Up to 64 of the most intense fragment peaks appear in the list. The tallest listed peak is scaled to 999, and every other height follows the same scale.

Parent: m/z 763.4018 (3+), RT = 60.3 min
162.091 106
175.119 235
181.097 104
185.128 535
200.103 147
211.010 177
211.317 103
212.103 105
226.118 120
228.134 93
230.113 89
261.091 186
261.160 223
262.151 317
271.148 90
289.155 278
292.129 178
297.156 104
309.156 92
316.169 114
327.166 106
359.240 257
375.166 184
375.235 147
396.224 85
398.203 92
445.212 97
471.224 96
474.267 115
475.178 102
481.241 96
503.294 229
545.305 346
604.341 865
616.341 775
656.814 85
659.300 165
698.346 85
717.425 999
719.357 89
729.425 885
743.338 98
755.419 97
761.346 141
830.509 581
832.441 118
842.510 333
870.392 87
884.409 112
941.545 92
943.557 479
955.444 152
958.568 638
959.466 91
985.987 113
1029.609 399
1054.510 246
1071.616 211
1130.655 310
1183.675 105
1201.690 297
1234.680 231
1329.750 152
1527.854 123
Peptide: AIMETTNPTQATAQLLTQLSR (confidence 0.99)
Mods: none; Elemental formula: C96H166N28O34S; Monoisotopic mass: 2287.1842 Da; Explained intensity: 51%; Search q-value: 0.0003; Protein: Thiamine-phosphate synthase (thiE, P72965); Residues: 320-340; Organism: Synechocystis sp.; Neutral mass: 2287.184 Da
Interpreted peaks:
* 175.119 = y1
* 262.151 = y2
* 375.235 = y3
* 503.294 = y4
* 604.341 = y5
* 717.425 = y6
* 830.509 = y7
* 958.568 = y8
* 1029.609 = y9
* 1130.655 = y10
* 1201.690 = y11
* 1329.750 = y12
* 1527.854 = y14
* 185.128 = b2
* 316.169 = b3
* 445.212 = b4
* 761.346 = b7
* 941.545 = y8-NH3
* 1183.675 = y11-H2O
* 755.419 = y14-H2O²⁺
* 743.338 = b7-H2O
* 200.103 = int. QA
* 212.103 = int. NP
* 230.113 = int. TQ
* 261.091 = int. ME
* 309.156 = int. PTQ-H2O
* 327.166 = int. PTQ
* 398.203 = int. PTQA

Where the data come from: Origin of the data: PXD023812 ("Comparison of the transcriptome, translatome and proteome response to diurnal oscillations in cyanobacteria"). Organism(s): Synechocystis sp. PCC 6803 substr. GT-I. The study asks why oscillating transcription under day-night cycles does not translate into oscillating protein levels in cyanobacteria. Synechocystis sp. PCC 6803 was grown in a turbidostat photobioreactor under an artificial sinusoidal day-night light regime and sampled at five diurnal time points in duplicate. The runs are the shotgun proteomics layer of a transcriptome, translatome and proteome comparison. Experimental condition: strain: PCC 6803 substrain GT-I; material: cells; medium: BG-11; setting: turbidostat photobioreactor, artificial day-night light regime, 7% CO2. Proteolysis: trypsin. The peptide ions were fragmented by HCD; the mass spectrometer was Q Exactive HF.